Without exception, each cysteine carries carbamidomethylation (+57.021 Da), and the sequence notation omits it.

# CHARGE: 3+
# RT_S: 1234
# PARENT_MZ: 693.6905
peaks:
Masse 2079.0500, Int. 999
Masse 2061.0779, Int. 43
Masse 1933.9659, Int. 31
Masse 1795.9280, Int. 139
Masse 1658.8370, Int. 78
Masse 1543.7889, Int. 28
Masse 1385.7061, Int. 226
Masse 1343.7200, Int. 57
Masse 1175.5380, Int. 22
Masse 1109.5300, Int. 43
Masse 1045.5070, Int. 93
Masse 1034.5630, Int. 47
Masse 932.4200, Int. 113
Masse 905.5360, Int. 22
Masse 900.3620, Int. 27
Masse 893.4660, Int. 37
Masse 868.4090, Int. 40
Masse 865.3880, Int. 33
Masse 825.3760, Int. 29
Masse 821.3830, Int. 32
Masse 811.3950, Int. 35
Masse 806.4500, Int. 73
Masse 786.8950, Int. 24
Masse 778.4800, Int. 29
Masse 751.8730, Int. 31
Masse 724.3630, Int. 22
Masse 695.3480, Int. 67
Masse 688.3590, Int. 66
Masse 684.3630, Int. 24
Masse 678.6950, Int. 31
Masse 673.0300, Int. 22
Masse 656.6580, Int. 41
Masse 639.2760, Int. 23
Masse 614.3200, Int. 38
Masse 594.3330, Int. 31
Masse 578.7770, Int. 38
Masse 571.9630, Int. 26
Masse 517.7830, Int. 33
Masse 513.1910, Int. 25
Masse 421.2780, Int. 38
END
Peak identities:
932.4200	y8
1045.5070	y9
1658.8370	y16
806.4500	b9
905.5360	b10
1034.5630	b11
517.7830	b11++
1543.7889	b16
893.4660	b18++
724.3630	y6-CH4SO
811.3950	y7-CH4SO
578.7770	y10-H2O++
821.3830	y16-NH3++
Suggested sequence: IAVHSGGAIVEIGSHDELM(+15.99)K (strong)
PTMs: oxidation on M19
Molecular formula: C89H147N25O30S
Theoretical neutral mass: 2078.0466 Da
Bonds covered: 7 of 19
Stretches of unproven order: I1-H4, S5-I9, G13-D16, E17-L18, M19-K20

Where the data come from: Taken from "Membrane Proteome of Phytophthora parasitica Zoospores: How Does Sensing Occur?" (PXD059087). Sample: Phytophthora nicotianae. The sample: material: zoospore flagella membrane fraction; time: zoospore stage; medium: V8 liquid medium, then 2% water agar for 7 days, zoospores released in water; extract: membrane-enriched (Mem-PER), SDS-PAGE gel band in-gel tryptic digest. The sample was digested using trypsin. The spectra were recorded on timsTOF Pro.